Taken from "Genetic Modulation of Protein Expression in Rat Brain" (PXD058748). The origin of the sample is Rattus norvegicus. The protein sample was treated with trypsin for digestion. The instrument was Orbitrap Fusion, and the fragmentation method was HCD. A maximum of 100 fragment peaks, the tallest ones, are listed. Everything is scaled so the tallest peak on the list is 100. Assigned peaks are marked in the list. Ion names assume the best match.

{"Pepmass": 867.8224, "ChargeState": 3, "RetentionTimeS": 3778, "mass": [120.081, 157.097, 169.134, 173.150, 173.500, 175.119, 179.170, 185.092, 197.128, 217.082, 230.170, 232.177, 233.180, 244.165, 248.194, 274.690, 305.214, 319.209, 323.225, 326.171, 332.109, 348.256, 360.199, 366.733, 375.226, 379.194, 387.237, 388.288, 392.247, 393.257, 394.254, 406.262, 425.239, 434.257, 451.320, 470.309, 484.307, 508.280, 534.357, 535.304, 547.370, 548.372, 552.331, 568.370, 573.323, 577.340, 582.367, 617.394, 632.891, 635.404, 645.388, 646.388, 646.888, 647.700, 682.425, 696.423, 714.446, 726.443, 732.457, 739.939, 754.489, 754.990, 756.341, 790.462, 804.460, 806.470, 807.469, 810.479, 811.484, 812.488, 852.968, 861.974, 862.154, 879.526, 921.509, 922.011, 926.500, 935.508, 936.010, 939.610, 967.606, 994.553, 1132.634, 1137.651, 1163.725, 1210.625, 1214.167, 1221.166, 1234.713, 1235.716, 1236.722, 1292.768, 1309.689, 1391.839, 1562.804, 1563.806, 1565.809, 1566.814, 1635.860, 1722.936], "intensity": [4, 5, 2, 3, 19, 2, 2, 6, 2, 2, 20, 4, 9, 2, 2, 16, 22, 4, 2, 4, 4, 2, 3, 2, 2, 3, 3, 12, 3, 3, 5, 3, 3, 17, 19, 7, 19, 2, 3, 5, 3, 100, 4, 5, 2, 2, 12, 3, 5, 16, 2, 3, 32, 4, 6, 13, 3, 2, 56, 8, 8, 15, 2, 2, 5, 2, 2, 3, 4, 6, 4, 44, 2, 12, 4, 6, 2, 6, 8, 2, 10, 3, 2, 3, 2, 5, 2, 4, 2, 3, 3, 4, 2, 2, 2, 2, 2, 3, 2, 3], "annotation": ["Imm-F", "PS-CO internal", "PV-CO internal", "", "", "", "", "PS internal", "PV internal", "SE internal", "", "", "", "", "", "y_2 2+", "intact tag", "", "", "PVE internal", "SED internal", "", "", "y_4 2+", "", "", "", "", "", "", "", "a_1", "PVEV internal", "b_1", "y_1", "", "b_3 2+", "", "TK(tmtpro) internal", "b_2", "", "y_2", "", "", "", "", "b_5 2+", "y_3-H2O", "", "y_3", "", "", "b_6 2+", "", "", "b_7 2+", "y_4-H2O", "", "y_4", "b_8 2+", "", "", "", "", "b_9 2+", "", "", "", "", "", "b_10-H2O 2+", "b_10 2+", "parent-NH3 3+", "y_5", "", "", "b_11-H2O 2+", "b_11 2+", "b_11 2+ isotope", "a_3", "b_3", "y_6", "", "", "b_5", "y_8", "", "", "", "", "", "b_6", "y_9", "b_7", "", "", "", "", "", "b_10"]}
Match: (tmtpro)-ETK(tmtpro)PVEVSEDFPSPK(tmtpro) (confidence 99%)
PTMs: a TMTpro tag on the N-terminus, a TMTpro tag on K3 and a TMTpro tag on K15; Calculated monoisotopic mass: 2600.4519 Da; Explained intensity: 68%; Source protein: Dpy-19 like C-mannosyltransferase 3 (Dpy19l3, D4A9G5); Protein positions: 10-24; Observed mass: 2600.445 Da